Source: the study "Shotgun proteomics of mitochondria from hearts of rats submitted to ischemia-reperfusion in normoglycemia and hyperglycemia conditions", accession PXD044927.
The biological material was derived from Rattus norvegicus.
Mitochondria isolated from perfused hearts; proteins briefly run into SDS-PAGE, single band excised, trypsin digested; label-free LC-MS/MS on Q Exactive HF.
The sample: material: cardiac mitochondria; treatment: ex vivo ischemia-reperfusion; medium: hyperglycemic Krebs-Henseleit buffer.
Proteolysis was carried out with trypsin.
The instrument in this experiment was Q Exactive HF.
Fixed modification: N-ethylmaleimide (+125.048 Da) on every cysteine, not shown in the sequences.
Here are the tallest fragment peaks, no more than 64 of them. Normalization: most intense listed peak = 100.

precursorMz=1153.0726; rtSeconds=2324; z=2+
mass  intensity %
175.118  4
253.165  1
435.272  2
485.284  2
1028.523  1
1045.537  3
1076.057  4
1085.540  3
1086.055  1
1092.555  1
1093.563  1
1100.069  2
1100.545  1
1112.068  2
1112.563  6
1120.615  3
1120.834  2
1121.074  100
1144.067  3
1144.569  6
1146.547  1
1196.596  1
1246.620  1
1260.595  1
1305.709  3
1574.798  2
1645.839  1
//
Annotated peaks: 175.118: y1, 435.272: y3, 1045.537: y8, 1246.620: y10, 1574.798: y13, 1645.839: y14, 1146.547: b10, 1260.595: b11, 1028.523: y8-NH3, 253.165: b2-NH3, 1196.596: b11-CH4SO, 1121.074: p-CH4SO++, 1144.067: p-H2O++, 1144.569: p-NH3++
Assignment: IRENM[Oxidation]ASLQSNPQQQELFR, 0.90
Calculated mass: 2304.1281 Da
Error: +1.1 ppm
Share of listed intensity explained: 80%
Backbone bonds with an ion: 7 of 18
Protein: Very long-chain specific acyl-CoA dehydrogenase, mitochondrial (Acadvl, P45953)
Protein positions: 614-632
Species: Rattus norvegicus
Precursor neutral mass: 2304.131 Da